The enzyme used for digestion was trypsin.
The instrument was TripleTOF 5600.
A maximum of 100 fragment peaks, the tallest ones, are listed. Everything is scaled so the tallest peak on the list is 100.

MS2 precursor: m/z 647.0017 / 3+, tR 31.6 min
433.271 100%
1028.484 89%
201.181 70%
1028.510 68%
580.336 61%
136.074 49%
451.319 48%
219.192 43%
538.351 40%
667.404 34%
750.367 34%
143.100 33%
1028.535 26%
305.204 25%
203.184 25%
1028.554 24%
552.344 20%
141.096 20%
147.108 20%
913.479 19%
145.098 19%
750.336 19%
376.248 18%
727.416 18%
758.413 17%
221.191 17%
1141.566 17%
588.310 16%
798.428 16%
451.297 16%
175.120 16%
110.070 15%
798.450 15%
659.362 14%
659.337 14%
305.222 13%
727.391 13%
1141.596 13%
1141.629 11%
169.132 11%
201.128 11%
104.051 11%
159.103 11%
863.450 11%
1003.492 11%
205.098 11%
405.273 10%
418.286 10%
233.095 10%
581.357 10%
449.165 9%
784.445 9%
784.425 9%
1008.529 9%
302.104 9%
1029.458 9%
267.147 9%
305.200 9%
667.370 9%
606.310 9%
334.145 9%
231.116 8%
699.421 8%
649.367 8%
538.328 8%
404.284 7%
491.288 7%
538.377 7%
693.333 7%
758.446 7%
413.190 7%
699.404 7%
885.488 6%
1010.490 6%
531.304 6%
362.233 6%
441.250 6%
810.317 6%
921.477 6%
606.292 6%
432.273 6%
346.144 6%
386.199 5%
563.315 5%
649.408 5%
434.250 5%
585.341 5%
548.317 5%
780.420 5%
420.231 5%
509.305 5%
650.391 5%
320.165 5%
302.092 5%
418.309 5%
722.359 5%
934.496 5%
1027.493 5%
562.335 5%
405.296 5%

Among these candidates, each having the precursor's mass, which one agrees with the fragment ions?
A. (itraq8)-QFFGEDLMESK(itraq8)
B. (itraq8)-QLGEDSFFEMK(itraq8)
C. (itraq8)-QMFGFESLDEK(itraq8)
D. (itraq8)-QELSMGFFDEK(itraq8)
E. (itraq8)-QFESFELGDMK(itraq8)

A, which is (itraq8)-QFFGEDLMESK(itraq8). The b and y ions that match come to 11 for A, 3 for B, 2 for C, 2 for D and 4 for E.

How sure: very strong
Peak assignments: immonium M (104.051); a1 (405.273); b1 (433.271); int(FGED) (449.165); y1 (451.319); y2 (538.351); a2 (552.344); b2-H2O (562.335); b2-NH3 (563.315); b2 (580.336); y3 (667.404); a3 (699.421); b3 (727.416); y4-H2O (780.420); b4 (784.425); y4 (798.428); b5 (913.479); y6-H2O (1008.529); b6-H2O (1010.490); b6 (1028.510); b7 (1141.596)